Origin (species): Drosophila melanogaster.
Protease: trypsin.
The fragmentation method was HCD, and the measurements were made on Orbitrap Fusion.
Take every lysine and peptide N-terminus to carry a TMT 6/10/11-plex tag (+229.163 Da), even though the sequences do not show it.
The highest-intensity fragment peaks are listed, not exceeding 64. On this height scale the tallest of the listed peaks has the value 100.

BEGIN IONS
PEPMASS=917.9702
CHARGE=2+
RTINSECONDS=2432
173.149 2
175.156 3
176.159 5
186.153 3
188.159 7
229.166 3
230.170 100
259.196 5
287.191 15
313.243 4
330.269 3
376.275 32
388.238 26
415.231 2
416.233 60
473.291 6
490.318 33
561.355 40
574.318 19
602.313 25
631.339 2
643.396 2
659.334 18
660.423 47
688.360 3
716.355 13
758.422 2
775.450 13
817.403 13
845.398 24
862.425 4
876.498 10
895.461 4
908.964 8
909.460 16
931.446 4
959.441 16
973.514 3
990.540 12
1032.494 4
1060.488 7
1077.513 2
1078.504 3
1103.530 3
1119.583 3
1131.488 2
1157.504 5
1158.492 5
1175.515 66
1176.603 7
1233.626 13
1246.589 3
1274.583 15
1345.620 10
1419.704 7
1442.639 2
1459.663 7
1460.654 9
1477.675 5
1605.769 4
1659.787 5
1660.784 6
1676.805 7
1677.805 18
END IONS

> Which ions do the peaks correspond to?
cleaved tag = 230.170 | a1 = 259.196 | b1 = 287.191 | y1 = 376.275 | a2 = 388.238 | b2 = 416.233 | y2-NH3 = 473.291 | y2 = 490.318 | y3 = 561.355 | a3 = 574.318 | b3 = 602.313 | a4 = 631.339 | y4-NH3 = 643.396 | b4 = 659.334 | y4 = 660.423 | a5 = 688.360 | b5 = 716.355 | y5-NH3 = 758.422 | y5 = 775.450 | a6 = 817.403 | b6 = 845.398 | y6 = 876.498 | parent-H2O++ = 908.964 | parent-NH3++ = 909.460 | a7 = 931.446 | b7 = 959.441 | y7-NH3 = 973.514 | y7 = 990.540 | a8 = 1032.494 | b8 = 1060.488 | y8 = 1119.583 | b9-H2O = 1157.504 | b9-NH3 = 1158.492 | b9 = 1175.515 | y9 = 1176.603 | y10 = 1233.626 | a10 = 1246.589 | b10 = 1274.583 | b11 = 1345.620 | y11 = 1419.704 | b12-NH3 = 1442.639 | b12 = 1459.663 | b12 13C = 1460.654

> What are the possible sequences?
GEWGGENTDVANK
P(correct): 99%

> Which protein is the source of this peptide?
J domain-containing protein (jdp, Q9TVP3), residues 177 to 189 (not unique: other genes encoding it, 1).

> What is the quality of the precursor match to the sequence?
A theoretical m/z of 917.9704 puts the error at -0.2 ppm.

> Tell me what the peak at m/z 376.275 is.
m/z 376.275 corresponds to y1, i.e. the last residue (K), charge 1+.

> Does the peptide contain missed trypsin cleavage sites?
Zero.